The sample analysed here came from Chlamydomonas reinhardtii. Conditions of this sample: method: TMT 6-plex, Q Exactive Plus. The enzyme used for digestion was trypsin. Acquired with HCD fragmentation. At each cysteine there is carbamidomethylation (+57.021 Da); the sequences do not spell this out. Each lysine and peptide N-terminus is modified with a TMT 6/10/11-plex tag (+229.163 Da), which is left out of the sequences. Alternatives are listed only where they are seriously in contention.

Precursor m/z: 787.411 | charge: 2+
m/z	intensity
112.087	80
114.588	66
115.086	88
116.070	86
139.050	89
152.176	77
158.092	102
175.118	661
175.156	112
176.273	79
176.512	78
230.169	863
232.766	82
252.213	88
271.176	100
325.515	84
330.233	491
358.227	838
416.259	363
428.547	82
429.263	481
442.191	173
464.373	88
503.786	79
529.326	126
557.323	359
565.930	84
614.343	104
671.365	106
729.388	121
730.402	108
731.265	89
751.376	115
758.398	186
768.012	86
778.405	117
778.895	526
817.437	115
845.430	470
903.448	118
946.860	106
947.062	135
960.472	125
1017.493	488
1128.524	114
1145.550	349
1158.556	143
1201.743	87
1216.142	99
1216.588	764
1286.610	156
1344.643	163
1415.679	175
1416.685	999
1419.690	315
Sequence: QAQGGSSPSEQLR (confidence 0.99)
Calculated monoisotopic mass: 1572.8059 Da; Bond coverage: 10 of 12; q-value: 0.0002; Source protein: Uncharacterized protein (CHLRE_04g228550v5, A0A2K3DUU5); Position in protein: 3225-3237; Taxon: Chlamydomonas reinhardtii; Observed mass: 1572.807 Da
Interpreted peaks:
230.169 → whole tag
358.227 → b1
1216.588 → y12
175.118 → y1
778.895 → p-NH3(2+)
330.233 → a1
1017.493 → y10
429.263 → b2
845.430 → b7
416.259 → y3
557.323 → b3
1145.550 → y11
758.398 → b6
442.191 → int. PSEQ
1286.610 → b11
1158.556 → b10
529.326 → a3
960.472 → y9
729.388 → y6
903.448 → y8
778.405 → p-H2O(2+)
817.437 → a7
1128.524 → y11-NH3
730.402 → a6
671.365 → b5
614.343 → b4
158.092 → y1-NH3
271.176 → y2-NH3
112.087 → imm R-NH3